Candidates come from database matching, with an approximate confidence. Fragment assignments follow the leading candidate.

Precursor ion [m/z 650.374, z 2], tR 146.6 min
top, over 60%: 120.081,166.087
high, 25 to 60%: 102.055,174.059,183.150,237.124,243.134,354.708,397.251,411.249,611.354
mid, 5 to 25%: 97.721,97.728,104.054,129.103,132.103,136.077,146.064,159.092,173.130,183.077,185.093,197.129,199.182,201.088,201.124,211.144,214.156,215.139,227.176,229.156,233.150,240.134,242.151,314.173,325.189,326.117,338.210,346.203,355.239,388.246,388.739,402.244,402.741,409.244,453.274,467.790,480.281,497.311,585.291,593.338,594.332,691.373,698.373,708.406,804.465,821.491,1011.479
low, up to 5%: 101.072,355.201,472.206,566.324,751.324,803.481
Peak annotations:
ion	m/z
y1	166.09
y2	237.12
b2	242.15
b3	355.24
b5	497.31
b6	611.35
b7	708.41
b8	821.49
b3-NH3	338.21
b4-NH3	409.24
b5-NH3	480.28
b6-H2O	593.34
b6-NH3	594.33
b7-NH3	691.37
b8-H2O	803.48
b8-NH3	804.47
a1	101.07
a2	214.16
int EA-H2O	183.08
int PI-CO	183.15
int LL-CO	199.18
int EA	201.09
int PI	211.14
int LE-CO	215.14
int LL	227.18
int LE	243.13
int LEA	314.17
int NPI	325.19
int PILE	453.27
imm(E)	102.06
imm(F)	120.08
ID: QLLAANPILEAF
Match probability: 99%
Not ruled out: none
Modifications: none | Elemental formula: C61H98N14O17 | Calculated monoisotopic mass: 1298.7234 Da | Backbone bonds with an ion: 8 of 11 | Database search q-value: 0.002 | Source protein: Myosin motor domain-containing protein (NEMVEDRAFT_v1g49907, A8DVY7) | Location: 4-15 | Organism: Nematostella vectensis | Precursor neutral mass: 1298.733 Da | Termini: one end was not made by the enzyme | Order not fixed by the main ion series: Q1-L2, L9-E10

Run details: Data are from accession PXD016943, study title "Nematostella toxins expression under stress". The sample derives from Nematostella vectensis. The sample: material: whole polyps (3 females pooled); strain: North Carolina population; treatment: control (20 °C, normal conditions). Digest: trypsin. MS/MS on Q Exactive, fragmentation by HCD.